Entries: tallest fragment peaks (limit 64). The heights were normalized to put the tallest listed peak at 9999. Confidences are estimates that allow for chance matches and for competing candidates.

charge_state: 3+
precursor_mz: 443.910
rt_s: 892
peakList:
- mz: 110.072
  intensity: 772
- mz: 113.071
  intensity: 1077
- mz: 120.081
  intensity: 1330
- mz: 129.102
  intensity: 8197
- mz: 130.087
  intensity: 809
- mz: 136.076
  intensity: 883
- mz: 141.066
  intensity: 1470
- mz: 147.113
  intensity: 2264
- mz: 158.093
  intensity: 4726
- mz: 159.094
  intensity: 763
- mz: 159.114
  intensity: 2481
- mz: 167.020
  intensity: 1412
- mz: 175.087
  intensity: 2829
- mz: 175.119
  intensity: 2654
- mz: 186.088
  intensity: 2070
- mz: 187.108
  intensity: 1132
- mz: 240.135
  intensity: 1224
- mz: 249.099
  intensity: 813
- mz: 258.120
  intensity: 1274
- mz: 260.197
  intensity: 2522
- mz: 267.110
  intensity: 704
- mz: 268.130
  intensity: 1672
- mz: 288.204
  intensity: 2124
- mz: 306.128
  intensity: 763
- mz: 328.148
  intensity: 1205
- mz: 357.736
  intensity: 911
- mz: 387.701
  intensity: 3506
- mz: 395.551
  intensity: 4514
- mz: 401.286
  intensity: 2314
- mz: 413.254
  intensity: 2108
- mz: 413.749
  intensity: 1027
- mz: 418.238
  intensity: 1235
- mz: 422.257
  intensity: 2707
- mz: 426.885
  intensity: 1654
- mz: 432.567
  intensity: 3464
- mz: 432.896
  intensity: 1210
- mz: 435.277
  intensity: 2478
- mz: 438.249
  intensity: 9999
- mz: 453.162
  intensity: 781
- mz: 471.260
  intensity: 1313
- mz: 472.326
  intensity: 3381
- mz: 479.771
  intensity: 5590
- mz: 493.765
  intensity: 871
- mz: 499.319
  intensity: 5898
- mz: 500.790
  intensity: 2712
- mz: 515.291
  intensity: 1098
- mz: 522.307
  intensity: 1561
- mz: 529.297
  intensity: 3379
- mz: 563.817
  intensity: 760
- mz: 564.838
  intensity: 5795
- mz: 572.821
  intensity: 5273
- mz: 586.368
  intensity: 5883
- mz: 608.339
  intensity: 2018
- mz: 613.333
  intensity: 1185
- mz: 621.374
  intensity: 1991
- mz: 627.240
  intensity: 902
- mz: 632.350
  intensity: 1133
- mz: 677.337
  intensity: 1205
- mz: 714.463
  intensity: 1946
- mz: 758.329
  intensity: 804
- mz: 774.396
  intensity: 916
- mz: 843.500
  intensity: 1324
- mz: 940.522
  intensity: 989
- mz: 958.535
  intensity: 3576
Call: NASVDEKNALLR
P(correct): 0.99
Modifications: none | Molecular formula: C55H96N18O20 | Bond coverage: 10 of 11 | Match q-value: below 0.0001 | From protein: rRNA methyltransferase related protein (MMP0334, Q6M0D7) | Location: 172-183 | Order not shown by the fragments: S3-V4
Identified fragments: 175.12 y1, 288.20 y2, 401.29 y3, 472.33 y4, 586.37 y5, 714.46 y6, 357.74 y6++, 843.50 y7, 422.26 y7++, 958.54 y8, 479.77 y8++, 572.82 y10++, 608.34 y11++, 186.09 b2, 413.25 y7-H2O++, 940.52 y8-H2O, 471.26 y8-NH3++, 563.82 y10-H2O++, 158.09 a2

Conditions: The study covers Nitratidesulfovibrio vulgaris str. Hildenborough and Methanococcus maripaludis S2. Proteolytic enzyme: trypsin. Spectra were acquired by HCD fragmentation; the instrument was Orbitrap Exploris 480.